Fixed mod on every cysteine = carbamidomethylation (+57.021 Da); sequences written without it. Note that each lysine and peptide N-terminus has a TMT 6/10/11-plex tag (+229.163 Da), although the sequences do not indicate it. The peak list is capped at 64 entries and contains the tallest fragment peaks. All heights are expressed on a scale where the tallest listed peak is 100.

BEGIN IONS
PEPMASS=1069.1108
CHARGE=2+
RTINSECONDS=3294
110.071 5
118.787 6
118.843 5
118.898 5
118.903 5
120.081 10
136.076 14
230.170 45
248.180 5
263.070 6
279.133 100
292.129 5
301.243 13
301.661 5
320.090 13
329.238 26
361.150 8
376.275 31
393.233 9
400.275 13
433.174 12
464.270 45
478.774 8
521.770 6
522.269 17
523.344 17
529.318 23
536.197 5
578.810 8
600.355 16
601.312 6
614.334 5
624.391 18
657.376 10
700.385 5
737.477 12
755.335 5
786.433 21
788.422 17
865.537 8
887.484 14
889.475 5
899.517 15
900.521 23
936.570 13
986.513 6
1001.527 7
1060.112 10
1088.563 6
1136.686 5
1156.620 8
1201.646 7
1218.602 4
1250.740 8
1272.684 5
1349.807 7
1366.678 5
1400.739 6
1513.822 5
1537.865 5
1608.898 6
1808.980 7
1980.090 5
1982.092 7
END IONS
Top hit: VAEAGMVNSLAQLTFK [0.99]
Modified residues: only the fixed ones
Theoretical neutral mass: 2136.2019 Da
Matched intensity: 47%
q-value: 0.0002
Source protein: Malto-oligosyltrehalose synthase (treY, A0ABX6NFD4)
Residues: 735-750
Interpreted peaks: immonium F 120.081, intact tag 230.170, a1 301.243, b1 329.238, y1 376.275, b2 400.275, y2 523.344, b3 529.318, b4 600.355, y3 624.391, b5 657.376, y4 737.477, b6 788.422, y5 865.537, b7 887.484, y6 936.570, b8 1001.527, precursor-H2O 2+ 1060.112, b9 1088.563, y8 1136.686, b10 1201.646, y9 1250.740, b11 1272.684, y10 1349.807, b12 1400.739, b13 1513.822, y12 1537.865, y13 1608.898, y15 1808.980

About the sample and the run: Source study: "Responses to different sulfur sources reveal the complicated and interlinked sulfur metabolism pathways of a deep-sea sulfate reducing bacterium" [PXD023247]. In terms of species, the sample is from Oceanidesulfovibrio marinus. Experimental condition: run type: fraction series; strain: CS1; material: cells. The sample was digested using trypsin. Which instrument and fragmentation? Q Exactive Plus and HCD.